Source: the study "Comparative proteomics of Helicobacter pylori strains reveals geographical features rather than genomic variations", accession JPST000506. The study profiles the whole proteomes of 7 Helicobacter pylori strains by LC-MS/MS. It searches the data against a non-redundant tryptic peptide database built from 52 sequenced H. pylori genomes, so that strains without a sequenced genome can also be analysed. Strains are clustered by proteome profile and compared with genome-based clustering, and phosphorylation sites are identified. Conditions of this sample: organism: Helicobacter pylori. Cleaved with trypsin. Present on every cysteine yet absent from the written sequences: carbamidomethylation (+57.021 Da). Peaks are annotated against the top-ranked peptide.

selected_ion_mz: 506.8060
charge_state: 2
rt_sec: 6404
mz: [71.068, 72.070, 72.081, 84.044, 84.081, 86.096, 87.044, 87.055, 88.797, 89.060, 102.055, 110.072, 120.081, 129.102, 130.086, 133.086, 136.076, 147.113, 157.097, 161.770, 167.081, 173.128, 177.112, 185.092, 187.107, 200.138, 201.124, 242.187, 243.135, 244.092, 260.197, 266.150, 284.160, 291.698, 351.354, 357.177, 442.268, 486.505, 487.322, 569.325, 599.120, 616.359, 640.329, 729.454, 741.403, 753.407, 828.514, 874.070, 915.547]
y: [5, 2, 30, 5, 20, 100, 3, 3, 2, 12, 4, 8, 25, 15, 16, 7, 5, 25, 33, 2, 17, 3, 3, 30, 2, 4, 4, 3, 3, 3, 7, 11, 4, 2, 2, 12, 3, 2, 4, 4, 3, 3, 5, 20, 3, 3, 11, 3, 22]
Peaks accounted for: 86.10 -> Imm-L/I, 157.10 -> a2, 185.09 -> b2, 72.08 -> Imm-V, 147.11 -> y1, 915.55 -> y8, 84.08 -> Imm-K-17, 729.45 -> y6, 167.08 -> b2-18, 130.09 -> y1-17, 129.10 -> y1-18, 357.18 -> int(LEN), 266.15 -> b3-18, 828.51 -> y7, 260.20 -> y2, 640.33 -> b6, 84.04 -> Imm-E-18, 284.16 -> b3, 487.32 -> y4, 102.06 -> Imm-E, 616.36 -> y5, 753.41 -> b7, 242.19 -> y2-18, 243.14 -> int(LE), 244.09 -> int(EN), 87.06 -> Imm-N, 187.11 -> int(SV)
Best match: PSVLENILK [firm]
Calculated monoisotopic mass: 1011.5964 Da; Precursor error: +1.0 ppm; Bond coverage: 8 of 8; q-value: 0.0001; Protein match: Tryptophan biosynthesis protein TrpCF (trpC, O25867); Species: Helicobacter pylori; Neutral mass: 1011.597 Da; Order not shown by the fragments: none